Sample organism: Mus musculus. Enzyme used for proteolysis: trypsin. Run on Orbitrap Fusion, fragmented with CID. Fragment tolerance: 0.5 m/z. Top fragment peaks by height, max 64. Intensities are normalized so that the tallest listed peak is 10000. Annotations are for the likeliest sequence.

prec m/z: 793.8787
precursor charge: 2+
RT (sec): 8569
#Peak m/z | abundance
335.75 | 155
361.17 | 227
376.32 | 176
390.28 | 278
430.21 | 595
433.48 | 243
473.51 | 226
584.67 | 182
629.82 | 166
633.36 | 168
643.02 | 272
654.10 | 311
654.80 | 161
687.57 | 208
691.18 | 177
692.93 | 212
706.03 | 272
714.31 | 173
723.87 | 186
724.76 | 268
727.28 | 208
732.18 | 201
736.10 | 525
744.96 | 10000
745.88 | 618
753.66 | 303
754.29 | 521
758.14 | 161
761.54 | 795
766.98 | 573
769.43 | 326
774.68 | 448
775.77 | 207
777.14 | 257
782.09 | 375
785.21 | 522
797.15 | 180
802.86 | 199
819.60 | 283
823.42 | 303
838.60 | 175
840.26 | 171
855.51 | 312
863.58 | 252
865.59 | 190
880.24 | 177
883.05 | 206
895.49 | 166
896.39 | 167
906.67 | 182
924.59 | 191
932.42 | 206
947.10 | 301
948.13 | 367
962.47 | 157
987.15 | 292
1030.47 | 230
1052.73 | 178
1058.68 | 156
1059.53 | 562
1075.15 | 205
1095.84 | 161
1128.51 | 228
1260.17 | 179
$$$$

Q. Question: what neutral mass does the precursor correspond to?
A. Computed: 1585.743 Da. Method: (m/z − 1.00728) × 2.

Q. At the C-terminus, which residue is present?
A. Lysine, K.

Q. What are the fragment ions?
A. 433.48 = y2, 855.51 = y5, 1059.53 = y7, 361.17 = b1, 732.18 = b4, 1128.51 = y8-98, 430.21 = b2-98, 744.96 = prec-98(2+)

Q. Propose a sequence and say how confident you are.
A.
  (+229.16)-MS(+79.97)GFMYQGK(+229.16), probability 0.98

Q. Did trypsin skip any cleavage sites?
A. No missed cleavages.

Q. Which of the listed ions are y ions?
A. y2, y5 and y7.